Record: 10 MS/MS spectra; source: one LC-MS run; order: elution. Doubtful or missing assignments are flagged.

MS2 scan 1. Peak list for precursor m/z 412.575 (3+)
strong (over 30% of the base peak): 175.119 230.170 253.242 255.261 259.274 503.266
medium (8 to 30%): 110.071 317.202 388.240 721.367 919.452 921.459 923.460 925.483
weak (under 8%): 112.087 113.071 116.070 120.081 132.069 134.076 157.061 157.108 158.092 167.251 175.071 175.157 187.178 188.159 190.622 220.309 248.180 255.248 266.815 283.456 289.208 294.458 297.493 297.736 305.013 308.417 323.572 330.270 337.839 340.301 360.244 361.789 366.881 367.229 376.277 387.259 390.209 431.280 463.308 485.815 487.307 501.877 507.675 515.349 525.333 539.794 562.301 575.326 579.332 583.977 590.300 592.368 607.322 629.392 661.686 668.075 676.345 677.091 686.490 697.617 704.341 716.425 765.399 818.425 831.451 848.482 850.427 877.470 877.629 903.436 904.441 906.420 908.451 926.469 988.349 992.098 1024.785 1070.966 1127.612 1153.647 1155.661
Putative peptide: [+229.1629]-SADSNK[+229.1629]R
Estimated probability: 90%
Peaks accounted for:
* 175.119 = y1
* 367.229 = y4^2
* 848.482 = y5
* 317.202 = b1
* 388.240 = b2
* 503.266 = b3
* 590.300 = b4
* 704.341 = b5
* 157.108 = y1-H2O
* 158.092 = y1-NH3
* 515.349 = y2-NH3
* 629.392 = y3-NH3
* 716.425 = y4-NH3
* 831.451 = y5-NH3
* 289.208 = a1
* 360.244 = a2
* 562.301 = a4
* 676.345 = a5
* 112.087 = imm R-NH3
* 230.170 = intact tag

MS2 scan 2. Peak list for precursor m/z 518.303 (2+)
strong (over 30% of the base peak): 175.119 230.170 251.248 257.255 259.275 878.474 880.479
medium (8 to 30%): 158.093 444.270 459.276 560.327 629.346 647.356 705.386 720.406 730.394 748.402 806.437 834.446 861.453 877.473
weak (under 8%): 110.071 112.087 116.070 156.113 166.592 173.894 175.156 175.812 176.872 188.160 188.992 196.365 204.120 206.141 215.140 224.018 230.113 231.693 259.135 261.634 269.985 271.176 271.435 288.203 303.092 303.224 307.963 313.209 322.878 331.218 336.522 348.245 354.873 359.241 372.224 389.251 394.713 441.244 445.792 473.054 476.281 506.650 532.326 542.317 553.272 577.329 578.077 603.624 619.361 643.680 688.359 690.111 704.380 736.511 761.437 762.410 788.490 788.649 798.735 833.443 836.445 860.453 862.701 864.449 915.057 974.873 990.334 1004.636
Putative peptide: [+229.1629]-TQTSTLR
Estimated probability: 95%
Peaks accounted for:
* 175.119 = y1
* 288.203 = y2
* 389.251 = y3
* 476.281 = y4
* 577.329 = y5
* 705.386 = y6
* 331.218 = b1
* 459.276 = b2
* 560.327 = b3
* 647.356 = b4
* 748.402 = b5
* 158.093 = y1-NH3
* 271.176 = y2-NH3
* 372.224 = y3-NH3
* 688.359 = y6-NH3
* 542.317 = b3-H2O
* 629.346 = b4-H2O
* 730.394 = b5-H2O
* 303.224 = a1
* 532.326 = a3
* 619.361 = a4
* 720.406 = a5
* 112.087 = imm R-NH3
* 230.170 = intact tag

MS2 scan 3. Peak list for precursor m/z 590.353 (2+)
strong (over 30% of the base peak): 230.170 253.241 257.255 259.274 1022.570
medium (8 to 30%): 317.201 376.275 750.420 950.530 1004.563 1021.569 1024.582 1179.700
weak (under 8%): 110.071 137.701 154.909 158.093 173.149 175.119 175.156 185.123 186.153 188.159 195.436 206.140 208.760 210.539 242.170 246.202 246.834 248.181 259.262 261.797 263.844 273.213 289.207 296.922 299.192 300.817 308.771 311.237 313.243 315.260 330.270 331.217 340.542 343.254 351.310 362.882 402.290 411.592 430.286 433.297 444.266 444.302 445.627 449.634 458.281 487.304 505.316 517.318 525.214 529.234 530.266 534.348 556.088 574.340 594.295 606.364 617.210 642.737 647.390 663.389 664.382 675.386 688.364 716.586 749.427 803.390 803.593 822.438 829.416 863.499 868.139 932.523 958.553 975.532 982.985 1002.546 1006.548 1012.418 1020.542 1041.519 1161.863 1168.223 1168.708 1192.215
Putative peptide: [+229.1629]-SISGTEK[+229.1629]
Estimated probability: 85%
Peaks accounted for:
* 376.275 = y1
* 505.316 = y2
* 606.364 = y3
* 663.389 = y4
* 750.420 = y5
* 863.499 = y6
* 317.201 = b1
* 430.286 = b2
* 517.318 = b3
* 574.340 = b4
* 675.386 = b5
* 487.304 = y2-H2O
* 289.207 = a1
* 402.290 = a2
* 647.390 = a5
* 1179.700 = parent
* 230.170 = intact tag

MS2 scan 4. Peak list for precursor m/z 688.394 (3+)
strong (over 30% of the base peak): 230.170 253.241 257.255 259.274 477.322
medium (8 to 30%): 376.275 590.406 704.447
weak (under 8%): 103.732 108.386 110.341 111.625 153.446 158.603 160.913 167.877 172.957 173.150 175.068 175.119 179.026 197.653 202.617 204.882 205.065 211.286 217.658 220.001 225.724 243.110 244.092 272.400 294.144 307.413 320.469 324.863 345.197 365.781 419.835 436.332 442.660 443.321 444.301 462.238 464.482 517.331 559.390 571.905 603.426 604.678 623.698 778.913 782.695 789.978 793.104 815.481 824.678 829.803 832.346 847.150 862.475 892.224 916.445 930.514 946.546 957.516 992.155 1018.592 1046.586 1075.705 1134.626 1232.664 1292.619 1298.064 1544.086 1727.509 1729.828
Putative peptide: [+229.1629]-DK[+229.1629]TNEANQNITK[+229.1629]
Estimated probability: 95%
Peaks accounted for:
* 376.275 = y1
* 477.322 = y2
* 590.406 = y3
* 704.447 = y4
* 946.546 = y6
* 345.197 = b1
* 1046.586 = b5
* 815.481 = y5-NH3
* 1018.592 = a5
* 230.170 = intact tag

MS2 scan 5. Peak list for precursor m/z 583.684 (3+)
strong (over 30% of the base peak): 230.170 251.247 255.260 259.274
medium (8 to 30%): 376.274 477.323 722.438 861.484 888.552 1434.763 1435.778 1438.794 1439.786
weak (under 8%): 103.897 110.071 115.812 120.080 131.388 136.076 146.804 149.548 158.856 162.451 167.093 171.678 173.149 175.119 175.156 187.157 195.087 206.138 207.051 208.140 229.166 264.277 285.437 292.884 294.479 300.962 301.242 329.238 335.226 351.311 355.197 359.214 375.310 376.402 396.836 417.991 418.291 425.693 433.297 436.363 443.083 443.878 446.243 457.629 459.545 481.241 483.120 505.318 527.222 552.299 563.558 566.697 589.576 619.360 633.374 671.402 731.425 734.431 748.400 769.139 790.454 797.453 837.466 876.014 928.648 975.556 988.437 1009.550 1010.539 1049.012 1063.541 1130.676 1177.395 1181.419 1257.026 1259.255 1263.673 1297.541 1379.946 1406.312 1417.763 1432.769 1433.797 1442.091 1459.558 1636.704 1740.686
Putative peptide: [+229.1629]-EK[+229.1629]ATLENEK[+229.1629]
Estimated probability: 90%
Peaks accounted for:
* 376.274 = y1
* 505.318 = y2
* 619.360 = y3
* 748.400 = y4
* 861.484 = y5
* 359.214 = b1
* 888.552 = b4
* 1130.676 = b6
* 230.170 = intact tag

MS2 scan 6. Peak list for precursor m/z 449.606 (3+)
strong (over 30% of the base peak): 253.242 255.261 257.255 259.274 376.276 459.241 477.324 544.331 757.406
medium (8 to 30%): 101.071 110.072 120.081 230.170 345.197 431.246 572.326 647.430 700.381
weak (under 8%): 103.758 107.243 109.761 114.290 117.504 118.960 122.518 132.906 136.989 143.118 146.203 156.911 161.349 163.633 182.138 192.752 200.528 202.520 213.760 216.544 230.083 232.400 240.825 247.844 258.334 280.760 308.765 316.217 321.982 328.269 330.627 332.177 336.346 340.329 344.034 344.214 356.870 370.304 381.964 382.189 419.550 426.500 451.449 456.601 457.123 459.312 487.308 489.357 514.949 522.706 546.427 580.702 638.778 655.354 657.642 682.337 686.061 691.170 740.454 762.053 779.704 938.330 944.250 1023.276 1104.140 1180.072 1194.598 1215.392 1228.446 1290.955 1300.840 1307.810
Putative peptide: [+229.1629]-DNIQGITK[+229.1629]
Estimated probability: 90%
Peaks accounted for:
* 376.276 = y1
* 477.324 = y2
* 647.430 = y4
* 345.197 = b1
* 459.241 = b2
* 572.326 = b3
* 700.381 = b4
* 757.406 = b5
* 459.312 = y2-H2O
* 431.246 = a2
* 544.331 = a3
* 101.071 = imm Q
* 230.170 = intact tag

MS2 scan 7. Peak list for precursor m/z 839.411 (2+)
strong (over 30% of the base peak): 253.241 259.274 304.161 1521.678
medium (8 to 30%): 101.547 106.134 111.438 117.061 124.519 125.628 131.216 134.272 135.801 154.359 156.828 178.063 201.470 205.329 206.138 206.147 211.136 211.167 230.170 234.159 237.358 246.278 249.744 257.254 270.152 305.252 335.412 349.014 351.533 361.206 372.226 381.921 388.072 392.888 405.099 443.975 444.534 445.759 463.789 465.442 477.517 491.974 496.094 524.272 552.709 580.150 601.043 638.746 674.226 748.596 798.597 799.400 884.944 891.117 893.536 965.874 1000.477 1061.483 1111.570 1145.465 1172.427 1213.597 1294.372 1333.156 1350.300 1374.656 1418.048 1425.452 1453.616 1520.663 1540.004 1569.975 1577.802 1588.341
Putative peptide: [+229.1629]-MYFQFDVVDER
Estimated probability: 60%
Peaks accounted for:
* 304.161 = y2
* 361.206 = b1
* 524.272 = b2
* 799.400 = b4
* 1061.483 = b6
* 1374.656 = b9
* 230.170 = intact tag

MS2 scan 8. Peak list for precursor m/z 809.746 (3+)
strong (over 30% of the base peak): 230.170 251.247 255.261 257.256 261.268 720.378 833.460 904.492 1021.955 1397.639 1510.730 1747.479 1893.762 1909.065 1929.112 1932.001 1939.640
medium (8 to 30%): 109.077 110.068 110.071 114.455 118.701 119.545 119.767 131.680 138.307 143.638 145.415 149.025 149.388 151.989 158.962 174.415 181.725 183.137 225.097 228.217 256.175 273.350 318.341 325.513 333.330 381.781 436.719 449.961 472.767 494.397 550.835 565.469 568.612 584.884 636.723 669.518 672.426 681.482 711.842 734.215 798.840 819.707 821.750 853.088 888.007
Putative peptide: unassigned

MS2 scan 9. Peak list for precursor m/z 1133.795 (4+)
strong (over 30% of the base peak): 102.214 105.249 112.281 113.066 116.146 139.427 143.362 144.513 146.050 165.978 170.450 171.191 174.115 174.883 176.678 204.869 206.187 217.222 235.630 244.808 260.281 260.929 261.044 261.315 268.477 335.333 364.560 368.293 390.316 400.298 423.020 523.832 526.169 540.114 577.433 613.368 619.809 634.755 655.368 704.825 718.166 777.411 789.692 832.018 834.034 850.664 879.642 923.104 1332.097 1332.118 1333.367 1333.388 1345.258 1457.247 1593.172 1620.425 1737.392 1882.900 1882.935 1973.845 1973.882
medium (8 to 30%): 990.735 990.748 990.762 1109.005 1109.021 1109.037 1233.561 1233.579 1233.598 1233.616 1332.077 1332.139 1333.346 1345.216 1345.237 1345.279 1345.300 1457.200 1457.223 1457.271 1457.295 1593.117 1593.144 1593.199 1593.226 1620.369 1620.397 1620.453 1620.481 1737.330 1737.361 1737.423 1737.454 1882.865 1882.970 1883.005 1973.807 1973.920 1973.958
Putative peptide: unidentified

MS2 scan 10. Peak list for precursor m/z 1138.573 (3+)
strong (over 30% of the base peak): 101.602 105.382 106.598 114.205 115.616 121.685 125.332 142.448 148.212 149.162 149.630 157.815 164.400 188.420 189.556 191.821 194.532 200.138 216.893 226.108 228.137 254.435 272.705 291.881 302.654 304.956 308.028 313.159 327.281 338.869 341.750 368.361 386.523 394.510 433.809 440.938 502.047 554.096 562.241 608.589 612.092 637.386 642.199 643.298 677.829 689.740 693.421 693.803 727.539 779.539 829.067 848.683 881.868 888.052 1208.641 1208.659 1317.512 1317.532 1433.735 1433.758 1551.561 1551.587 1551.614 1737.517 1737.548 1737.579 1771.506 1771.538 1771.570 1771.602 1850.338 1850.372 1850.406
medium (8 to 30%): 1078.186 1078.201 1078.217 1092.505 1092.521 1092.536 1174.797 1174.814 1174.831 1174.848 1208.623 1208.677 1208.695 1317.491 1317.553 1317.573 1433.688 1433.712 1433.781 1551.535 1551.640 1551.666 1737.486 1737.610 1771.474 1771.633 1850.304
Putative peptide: none found

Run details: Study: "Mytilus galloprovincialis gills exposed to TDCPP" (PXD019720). The biological material was derived from Mytilus galloprovincialis. Recorded for this sample: run type: fraction series; material: gills; mixed conditions: control, solvent control (acetone) and TDCPP 10 µg/L at 7 and 28 days; extract: high pH reversed-phase peptide fraction; fraction: fraction 4. The protease here was trypsin. The spectra were recorded on LTQ Orbitrap Elite.